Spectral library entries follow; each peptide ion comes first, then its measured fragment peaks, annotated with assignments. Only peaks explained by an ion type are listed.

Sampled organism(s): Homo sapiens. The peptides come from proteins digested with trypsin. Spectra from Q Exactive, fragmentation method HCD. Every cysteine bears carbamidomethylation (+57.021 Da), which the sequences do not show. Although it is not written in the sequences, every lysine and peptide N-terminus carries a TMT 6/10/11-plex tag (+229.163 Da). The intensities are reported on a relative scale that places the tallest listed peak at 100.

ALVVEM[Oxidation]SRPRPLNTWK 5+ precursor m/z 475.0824
[
159.092:34 [W immonium]
230.170:51 [intact tag]
273.167:3 [y2-NH3(2+)]
273.212:19 [a1]
301.207:75 [b1]
376.276:86 [y1]
386.296:19 [a2]
414.291:100 [b2]
485.365:6 [a3]
513.360:40 [b3]
562.356:20 [y2]
566.323:22 [b8(2+)]
612.428:3 [b4]
620.871:12 [y8(2+)]
663.400:3 [y3]
]
Conf.: 0.90

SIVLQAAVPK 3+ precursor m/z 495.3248
[
172.108:1 [internal QA-CO]
200.103:2 [internal QA]
230.170:29 [intact tag]
237.168:13 [y2(2+)]
242.150:9 [internal LQ]
317.202:8 [b1]
319.210:1 [y7(3+)]
376.275:32 [y1]
402.292:4 [a2]
430.286:26 [b2]
473.328:100 [y2]
501.359:6 [a3]
529.354:87 [b3]
572.397:4 [y3]
614.444:2 [a4]
642.439:42 [b4]
714.471:2 [y5]
742.502:3 [a5]
770.497:24 [b5]
824.507:1 [b6-NH3]
841.533:12 [b6]
912.571:5 [b7]
]
Conf.: 0.99

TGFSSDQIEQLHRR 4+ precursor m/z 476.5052
[
120.081:65 [F immonium]
157.061:3 [internal SS-H2O]
175.072:2 [internal SS]
175.119:35 [y1]
230.170:27 [intact tag]
244.092:10 [internal DQ]
294.168:4 [internal HR]
303.222:5 [a1]
313.208:3 [y2-H2O]
314.192:3 [y2-NH3]
331.124:5 [internal SDQ]
331.218:23 [b1]
355.214:13 [y5(2+)]
360.244:13 [a2]
388.239:100 [b2]
410.730:3 [y6-H2O(2+)]
419.735:26 [y6(2+)]
451.252:11 [y3-NH3]
507.312:49 [a3]
531.301:14 [y8-H2O(2+)]
531.793:36 [y8-NH3(2+)]
535.308:56 [b3]
540.307:25 [y8(2+)]
594.345:8 [a4]
597.819:15 [y9(2+)]
604.329:17 [b4-H2O]
622.338:14 [b4]
641.336:17 [y10(2+)]
684.850:11 [y11(2+)]
691.359:9 [b5-H2O]
692.394:11 [y5-NH3]
821.436:15 [y6-NH3]
824.396:4 [b6]
]
Conf.: 0.99